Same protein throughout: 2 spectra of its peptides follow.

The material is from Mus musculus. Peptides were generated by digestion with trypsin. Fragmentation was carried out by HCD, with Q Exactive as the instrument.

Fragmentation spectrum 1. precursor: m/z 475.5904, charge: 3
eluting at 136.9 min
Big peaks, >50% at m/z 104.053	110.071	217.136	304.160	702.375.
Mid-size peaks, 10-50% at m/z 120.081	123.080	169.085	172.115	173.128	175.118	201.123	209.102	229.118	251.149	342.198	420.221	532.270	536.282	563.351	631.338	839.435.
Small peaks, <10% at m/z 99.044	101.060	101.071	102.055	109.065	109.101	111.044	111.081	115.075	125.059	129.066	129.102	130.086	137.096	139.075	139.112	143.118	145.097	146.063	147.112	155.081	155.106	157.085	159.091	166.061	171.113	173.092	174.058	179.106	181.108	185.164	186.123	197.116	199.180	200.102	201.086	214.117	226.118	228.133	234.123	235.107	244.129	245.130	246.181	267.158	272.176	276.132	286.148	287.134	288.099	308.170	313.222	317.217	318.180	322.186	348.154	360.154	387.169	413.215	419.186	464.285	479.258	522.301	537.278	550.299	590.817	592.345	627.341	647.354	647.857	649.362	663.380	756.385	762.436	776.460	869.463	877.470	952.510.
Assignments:
102.055	imm E
104.053	imm M
110.071	imm H
143.118	internal-AV-CO
171.113	internal-AV
175.118	y1
181.108	internal-HA-CO
201.123	internal-LD-CO
209.102	internal-HA
217.136	a2
229.118	internal-LD
245.130	b2
251.149	internal-IH
286.148	y2-H2O
287.134	y2-NH3
304.160	y2
308.170	internal-HAV
322.186	internal-IHA
360.154	b3
419.186	y3
420.221	y7++
479.258	internal-DIIH
532.270	y4
590.817	y10++
631.338	y5
647.354	y11++
647.857	y11++ iso1
702.375	y6
839.435	y7
952.510	y8
Sequence: MLDIIHAVIDER
Posterior probability: 0.99

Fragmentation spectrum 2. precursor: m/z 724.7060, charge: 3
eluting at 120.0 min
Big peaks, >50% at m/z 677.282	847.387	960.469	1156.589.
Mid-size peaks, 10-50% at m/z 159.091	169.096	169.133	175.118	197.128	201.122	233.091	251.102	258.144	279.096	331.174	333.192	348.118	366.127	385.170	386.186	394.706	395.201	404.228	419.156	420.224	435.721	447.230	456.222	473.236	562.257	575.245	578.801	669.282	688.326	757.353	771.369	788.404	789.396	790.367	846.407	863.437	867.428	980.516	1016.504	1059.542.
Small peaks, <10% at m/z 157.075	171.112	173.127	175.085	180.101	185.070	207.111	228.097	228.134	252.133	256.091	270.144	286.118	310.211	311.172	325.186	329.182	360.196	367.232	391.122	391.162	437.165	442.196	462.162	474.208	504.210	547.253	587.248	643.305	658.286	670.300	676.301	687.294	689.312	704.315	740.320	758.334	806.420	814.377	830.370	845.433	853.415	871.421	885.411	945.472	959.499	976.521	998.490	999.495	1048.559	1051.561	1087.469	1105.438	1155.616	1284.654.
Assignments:
169.096	internal-AP
171.112	internal-IG
173.127	internal-TV-CO
175.118	y1
197.128	b2-CH4SO
201.122	internal-TV
228.134	internal-VGA
258.144	internal-TVG
310.211	internal-PVI
325.186	internal-VGAP
329.182	internal-TVGA
360.196	y4
367.232	internal-PVIG
447.230	y5
462.162	internal-M[Oxidation]DQA
504.210	b4
547.253	a5
562.257	y6
575.245	b5
578.801	y12++
677.282	y7
688.326	b6
771.369	b7-H2O
790.367	y8
830.370	y9-NH3
847.387	y9
871.421	b8-NH3
945.472	b9
960.469	y10
998.490	b10-H2O
999.495	b10-H2O iso1
1016.504	b10
1059.542	y11
1156.589	y12
1284.654	y14
Sequence: IM[Oxidation]DQAITVGAPVIGLN[Deamidated]DSGGAR
Posterior probability: 0.99

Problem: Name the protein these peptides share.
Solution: Propionyl-CoA carboxylase beta chain, mitochondrial (Pccb, Q99MN9).

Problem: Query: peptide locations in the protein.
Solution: IMDQAITVGAPVIGLNDSGGAR (146-167), MLDIIHAVIDER (318-329).

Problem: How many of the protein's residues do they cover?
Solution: 6%, that is 34 of 541 residues.